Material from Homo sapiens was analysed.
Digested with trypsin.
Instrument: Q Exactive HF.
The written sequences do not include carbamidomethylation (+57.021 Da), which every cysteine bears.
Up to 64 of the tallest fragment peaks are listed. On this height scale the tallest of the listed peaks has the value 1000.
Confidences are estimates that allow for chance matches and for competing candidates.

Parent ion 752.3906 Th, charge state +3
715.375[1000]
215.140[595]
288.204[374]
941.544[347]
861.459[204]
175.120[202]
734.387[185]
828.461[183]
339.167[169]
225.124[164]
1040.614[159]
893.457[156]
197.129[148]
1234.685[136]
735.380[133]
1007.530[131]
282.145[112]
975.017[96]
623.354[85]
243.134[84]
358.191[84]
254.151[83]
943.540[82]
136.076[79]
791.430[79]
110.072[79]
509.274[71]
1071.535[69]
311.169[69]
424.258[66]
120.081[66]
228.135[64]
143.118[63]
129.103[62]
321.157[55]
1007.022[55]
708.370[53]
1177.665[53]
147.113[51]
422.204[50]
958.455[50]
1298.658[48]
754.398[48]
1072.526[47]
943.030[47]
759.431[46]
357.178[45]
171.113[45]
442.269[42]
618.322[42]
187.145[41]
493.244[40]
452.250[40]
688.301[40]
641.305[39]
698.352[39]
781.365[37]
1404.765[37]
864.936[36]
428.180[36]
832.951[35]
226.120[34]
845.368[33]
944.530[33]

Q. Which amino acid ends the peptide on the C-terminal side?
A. R (arginine).

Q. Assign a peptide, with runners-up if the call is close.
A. ELGGLGM[+15.9949]LSM[+15.9949]GHVLIPQSDLR (confidence 99%)

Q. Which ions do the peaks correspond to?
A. y6 715.375 | a2 215.140 | y2 288.204 | y8 941.544 | y16-CH4SO(2+) 861.459 | y1 175.120 | y7 828.461 | b4-H2O 339.167 | b2-H2O 225.124 | y9 1040.614 | y16(2+) 893.457 | y11 1234.685 | b3-H2O 282.145 | y19-CH4SO(2+) 975.017 | b2 243.134 | y6(2+) 358.191 | y14(2+) 791.430 | immonium H 110.072 | b6-H2O 509.274 | internal-LGG 228.135 | internal-LG-CO 143.118 | y19(2+) 1007.022 | y10 1177.665 | y14-CH4SO(2+) 759.431 | b4 357.178 | internal-LG 171.113 | y5 618.322 | b5-H2O 452.250 | y6-NH3 698.352 | y13-CH4SO 1404.765 | internal-PQSD 428.180 | internal-PQ 226.120

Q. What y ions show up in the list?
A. y1, y2, y5, y6, y7, y8, y9, y10, y11, y14, y16 and y19.

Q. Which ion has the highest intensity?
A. m/z 715.375, ion y6, the last 6 residues (PQSDLR), charge 1+.